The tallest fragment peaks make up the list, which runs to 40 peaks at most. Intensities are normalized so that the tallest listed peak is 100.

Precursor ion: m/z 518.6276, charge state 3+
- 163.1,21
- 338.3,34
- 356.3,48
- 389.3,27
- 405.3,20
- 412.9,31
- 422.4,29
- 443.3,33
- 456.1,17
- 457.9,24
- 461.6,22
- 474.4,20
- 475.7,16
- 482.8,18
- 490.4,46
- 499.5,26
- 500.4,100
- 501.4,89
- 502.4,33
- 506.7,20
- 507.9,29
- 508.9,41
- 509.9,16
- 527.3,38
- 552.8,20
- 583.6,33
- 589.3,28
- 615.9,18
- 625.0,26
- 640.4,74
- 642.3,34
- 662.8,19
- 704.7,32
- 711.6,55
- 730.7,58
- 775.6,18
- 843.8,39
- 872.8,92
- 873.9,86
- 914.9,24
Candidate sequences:
1) HNAGFIAIDLLLEK (99%)
Intensity explained: 35%
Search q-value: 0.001
Protein match: Peptidyl-tRNA hydrolase (pth, Q6MS28)
Location: 19-32
Precursor neutral mass: 1552.861 Da
Fragment ions: {"356.3": "b7^2", "389.3": "y3", "412.9": "b8^2", "422.4": "y7^2", "457.9": "y8^2", "461.6": "b9-18^2", "527.3": "b5 or b10^2", "583.6": "b11^2", "640.4": "b6", "704.7": "b13^2", "711.6": "b7", "730.7": "y6", "843.8": "y7"}

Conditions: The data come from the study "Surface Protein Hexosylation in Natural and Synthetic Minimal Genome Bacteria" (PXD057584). Organisms in this study: Mycoplasmoides genitalium G37 and Mycoplasma mycoides subsp. capri str. GM12. Sample details: strain: JCVI-Syn3A; material: membrane-enriched cell fraction; genotype: synthetic minimal genome; medium: SP4 medium with 3 mg/mL maltose; time: stationary phase; extract: trypsin/Lys-C digest, C18 cleanup. enzyme=trypsin. Tandem mass spectra were obtained on LTQ Orbitrap Velos Pro. Low-resolution MS/MS; allow 0.5 m/z on fragment masses.